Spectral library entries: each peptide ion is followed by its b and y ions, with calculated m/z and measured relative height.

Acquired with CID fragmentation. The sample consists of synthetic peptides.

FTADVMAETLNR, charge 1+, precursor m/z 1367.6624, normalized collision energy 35
BEGIN PEAKS
* 503.294 = 9 "y4"
* 703.373 = 2 "y6"
* 834.414 = 3 "y7"
* 933.482 = 100 "y8"
* 1048.509 = 5 "y9"
* 1119.546 = 3 "y10"
* 1193.551 = 2 "b11"
* 1220.594 = 2 "y11"
END PEAKS

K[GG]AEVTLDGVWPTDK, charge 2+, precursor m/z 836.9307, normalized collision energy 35
BEGIN PEAKS
* 262.140 = 4 "y2"
* 314.182 = 24 "b2"
* 363.187 = 5 "y3"
* 443.225 = 26 "b3"
* 460.240 = 95 "y4"
* 514.275 = 5 "b9++"
* 515.764 = 2 "y9++"
* 542.293 = 41 "b4"
* 607.314 = 2 "b10++"
* 643.341 = 15 "b5"
* 646.320 = 71 "y5"
* 655.841 = 3 "b11++"
* 680.343 = 1 "y12++"
* 706.364 = 3 "b12++"
* 715.862 = 2 "y13++"
* 745.388 = 5 "y6"
* 756.425 = 26 "b6"
* 763.878 = 3 "b13++"
* 802.409 = 63 "y7"
* 871.452 = 36 "b7"
* 917.436 = 43 "y8"
* 928.473 = 5 "b8"
* 1027.542 = 57 "b9"
* 1030.520 = 31 "y9"
* 1131.568 = 91 "y10"
* 1213.621 = 100 "b10"
* 1230.636 = 50 "y11"
* 1310.674 = 3 "b11"
* 1359.679 = 52 "y12"
* 1411.722 = 4 "b12"
* 1430.716 = 6 "y13"
* 1526.749 = 8 "b13"
END PEAKS

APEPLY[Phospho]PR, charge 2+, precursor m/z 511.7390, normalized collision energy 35
BEGIN PEAKS
* 169.097 = 9 "b2"
* 175.119 = 2 "y1"
* 272.172 = 37 "y2"
* 298.140 = 27 "b3"
* 314.646 = 2 "y4++"
* 363.173 = 17 "y5++"
* 427.694 = 3 "y6++"
* 476.220 = 39 "y7++"
* 628.285 = 4 "y4"
* 725.338 = 100 "y5"
* 751.306 = 9 "b6"
* 854.381 = 3 "y6"
END PEAKS

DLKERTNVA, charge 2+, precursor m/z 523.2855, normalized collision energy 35
BEGIN PEAKS
* 189.123 = 1 "y2"
* 229.118 = 5 "b2"
* 404.214 = 2 "y4"
* 409.230 = 48 "y7++"
* 429.227 = 8 "b7++"
* 465.772 = 100 "y8++"
* 478.762 = 44 "b8++"
* 486.256 = 6 "b4"
* 560.315 = 9 "y5"
* 642.357 = 3 "b5"
* 689.358 = 29 "y6"
* 743.405 = 1 "b6"
* 817.453 = 9 "y7"
* 857.448 = 4 "b7"
END PEAKS

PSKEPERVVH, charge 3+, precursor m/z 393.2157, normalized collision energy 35
BEGIN PEAKS
* 156.077 = 26 "y1"
* 157.097 = 10 "b3++"
* 185.092 = 8 "b2"
* 255.145 = 9 "y2"
* 313.187 = 6 "b3"
* 320.182 = 1 "y5++"
* 334.666 = 1 "b6++"
* 354.214 = 5 "y3"
* 368.709 = 72 "y6++"
* 412.717 = 3 "b7++"
* 433.230 = 12 "y7++"
* 442.230 = 20 "b4"
* 462.251 = 8 "b8++"
* 497.277 = 43 "y8++"
* 510.315 = 4 "y4"
* 511.785 = 38 "b9++"
* 539.282 = 1 "b5"
* 540.793 = 100 "y9++"
* 668.325 = 1 "b6"
* 736.410 = 26 "y6"
* 865.453 = 9 "y7"
END PEAKS

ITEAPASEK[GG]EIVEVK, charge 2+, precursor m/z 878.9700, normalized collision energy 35
BEGIN PEAKS
* 344.182 = 2 "b3"
* 375.224 = 6 "y3"
* 415.219 = 7 "b4"
* 474.292 = 9 "y4"
* 512.271 = 2 "b5"
* 583.309 = 3 "b6"
* 587.376 = 7 "y5"
* 587.819 = 2 "y9++"
* 623.338 = 1 "y10++"
* 670.341 = 1 "b7"
* 671.864 = 100 "y11++"
* 707.383 = 50 "y12++"
* 716.419 = 7 "y6"
* 756.383 = 5 "b13++"
* 771.904 = 19 "y13++"
* 799.383 = 4 "b8"
* 805.917 = 3 "b14++"
* 822.428 = 33 "y14++"
* 958.557 = 10 "y7"
* 1041.521 = 3 "b9"
* 1087.599 = 6 "y8"
* 1170.564 = 3 "b10"
* 1174.631 = 16 "y9"
* 1245.668 = 6 "y10"
* 1283.648 = 5 "b11"
* 1342.721 = 84 "y11"
* 1382.716 = 8 "b12"
* 1413.758 = 11 "y12"
* 1511.759 = 8 "b13"
* 1542.801 = 3 "y13"
* 1610.827 = 4 "b14"
END PEAKS

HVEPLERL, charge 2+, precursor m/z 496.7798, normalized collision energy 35
BEGIN PEAKS
* 237.135 = 47 "b2"
* 288.203 = 5 "y2"
* 314.195 = 2 "y5++"
* 366.177 = 10 "b3"
* 417.246 = 3 "y3"
* 431.233 = 8 "b7++"
* 576.314 = 1 "b5"
* 627.382 = 58 "y5"
* 705.357 = 3 "b6"
* 756.425 = 100 "y6"
* 855.493 = 23 "y7"
END PEAKS

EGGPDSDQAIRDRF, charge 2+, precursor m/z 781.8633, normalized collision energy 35
BEGIN PEAKS
* 322.187 = 15 "y2"
* 437.214 = 4 "y3"
* 453.251 = 47 "y7++"
* 456.173 = 2 "b5"
* 510.765 = 6 "y8++"
* 543.205 = 1 "b6"
* 554.281 = 100 "y9++"
* 563.760 = 5 "b11++"
* 611.794 = 2 "y10++"
* 621.273 = 1 "b12++"
* 658.231 = 15 "b7"
* 660.321 = 4 "y11++"
* 688.831 = 9 "y12++"
* 699.324 = 38 "b13++"
* 706.399 = 2 "y5"
* 717.342 = 39 "y13++"
* 786.290 = 3 "b8"
* 905.495 = 17 "y7"
* 1107.554 = 2 "y9"
* 1126.512 = 3 "b11"
* 1241.539 = 15 "b12"
END PEAKS

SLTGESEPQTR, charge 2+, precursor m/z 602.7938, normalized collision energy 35
BEGIN PEAKS
* 175.119 = 3 "y1"
* 201.123 = 5 "b2"
* 276.167 = 5 "y2"
* 302.171 = 9 "b3"
* 315.664 = 1 "y5++"
* 359.193 = 2 "b4"
* 404.225 = 2 "y3"
* 423.701 = 2 "y7++"
* 452.212 = 5 "y8++"
* 488.235 = 15 "b5"
* 501.278 = 100 "y4"
* 502.736 = 100 "y9++"
* 559.278 = 4 "y10++"
* 575.267 = 9 "b6"
* 630.321 = 26 "y5"
* 704.310 = 26 "b7"
* 717.353 = 59 "y6"
* 801.362 = 2 "b8"
* 846.395 = 11 "y7"
* 903.417 = 38 "y8"
* 929.421 = 3 "b9"
* 1004.464 = 23 "y9"
* 1030.469 = 4 "b10"
END PEAKS

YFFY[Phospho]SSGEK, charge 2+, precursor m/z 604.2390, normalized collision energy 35
BEGIN PEAKS
* 311.139 = 22 "b2"
* 333.177 = 1 "y3"
* 375.639 = 1 "y6++"
* 420.209 = 2 "y4"
* 449.173 = 11 "y7++"
* 458.207 = 4 "b3"
* 507.241 = 7 "y5"
* 522.707 = 9 "y8++"
* 701.237 = 4 "b4"
* 750.271 = 18 "y6"
* 897.339 = 100 "y7"
* 1044.407 = 5 "y8"
* 1061.365 = 2 "b8"
END PEAKS